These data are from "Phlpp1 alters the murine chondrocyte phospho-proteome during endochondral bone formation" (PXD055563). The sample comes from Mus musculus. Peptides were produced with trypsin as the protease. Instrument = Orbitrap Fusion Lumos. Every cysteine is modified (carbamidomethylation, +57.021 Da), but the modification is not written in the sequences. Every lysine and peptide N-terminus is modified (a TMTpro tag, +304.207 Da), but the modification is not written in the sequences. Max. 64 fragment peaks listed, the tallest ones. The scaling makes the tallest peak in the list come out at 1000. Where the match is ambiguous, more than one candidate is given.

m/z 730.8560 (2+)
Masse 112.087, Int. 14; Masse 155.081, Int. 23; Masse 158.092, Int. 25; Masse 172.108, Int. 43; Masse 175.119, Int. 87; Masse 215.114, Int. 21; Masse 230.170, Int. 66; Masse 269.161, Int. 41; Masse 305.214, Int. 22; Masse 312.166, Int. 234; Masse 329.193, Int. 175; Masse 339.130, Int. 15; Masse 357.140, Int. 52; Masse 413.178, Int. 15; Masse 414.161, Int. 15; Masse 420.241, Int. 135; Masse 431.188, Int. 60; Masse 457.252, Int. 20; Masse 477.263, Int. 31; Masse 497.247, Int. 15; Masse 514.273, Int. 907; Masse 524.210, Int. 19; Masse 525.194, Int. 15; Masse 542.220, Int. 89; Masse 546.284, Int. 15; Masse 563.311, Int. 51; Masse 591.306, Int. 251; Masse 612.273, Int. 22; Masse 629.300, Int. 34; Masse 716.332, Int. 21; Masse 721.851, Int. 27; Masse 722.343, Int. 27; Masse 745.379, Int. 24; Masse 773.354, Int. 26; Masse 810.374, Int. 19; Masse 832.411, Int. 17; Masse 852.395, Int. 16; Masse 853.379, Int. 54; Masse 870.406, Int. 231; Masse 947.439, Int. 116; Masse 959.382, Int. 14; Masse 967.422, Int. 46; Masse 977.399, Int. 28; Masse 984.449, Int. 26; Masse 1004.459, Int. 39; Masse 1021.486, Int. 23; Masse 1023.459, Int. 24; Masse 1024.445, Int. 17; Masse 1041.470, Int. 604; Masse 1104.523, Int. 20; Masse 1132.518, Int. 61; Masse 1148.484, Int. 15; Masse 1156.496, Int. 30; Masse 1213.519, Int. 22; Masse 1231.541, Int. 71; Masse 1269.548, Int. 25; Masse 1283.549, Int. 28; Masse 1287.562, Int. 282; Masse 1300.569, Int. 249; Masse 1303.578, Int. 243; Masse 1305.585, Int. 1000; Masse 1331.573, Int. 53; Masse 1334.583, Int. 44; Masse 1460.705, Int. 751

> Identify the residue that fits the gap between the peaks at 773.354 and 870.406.
The distance between the peaks is 97.052, which fits the residue mass of proline (P), 97.053.

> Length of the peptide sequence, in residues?
It contains 12 residues.

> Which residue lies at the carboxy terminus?
Arginine (R)

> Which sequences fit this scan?
DGNPGSDGQPGR
Estimated confidence: very high

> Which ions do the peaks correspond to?
112.087 -> imm R-NH3; 155.081 -> internal-PG; 158.092 -> y1-NH3; 175.119 -> y1; 215.114 -> y2-NH3; 305.214 -> intact tag; 312.166 -> y3-NH3; 329.193 -> y3; 357.140 -> internal-PGSD; 414.161 -> internal-PGSDG; 420.241 -> b1; 457.252 -> y4; 477.263 -> b2; 497.247 -> y5-NH3; 514.273 -> y5; 542.220 -> internal-PGSDGQ; 563.311 -> a3; 591.306 -> b3; 612.273 -> y6-NH3; 629.300 -> y6; 716.332 -> y7; 721.851 -> p-H2O++; 722.343 -> p-NH3++; 745.379 -> b5; 773.354 -> y8; 832.411 -> b6; 852.395 -> y9-H2O; 853.379 -> y9-NH3; 870.406 -> y9; 947.439 -> b7; 967.422 -> y10-NH3; 984.449 -> y10; 1004.459 -> b8; 1023.459 -> y11-H2O; 1024.445 -> y11-NH3; 1041.470 -> y11; 1104.523 -> a9; 1132.518 -> b9; 1460.705 -> p

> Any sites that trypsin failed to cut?
No.

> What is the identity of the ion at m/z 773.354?
The peak at m/z 773.354 is the ion y8, which here means the last 8 residues (GSDGQPGR), charge 1+.

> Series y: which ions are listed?
y1, y3, y4, y5, y6, y7, y8, y9, y10 and y11.

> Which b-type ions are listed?
b1, b2, b3, b5, b6, b7, b8 and b9.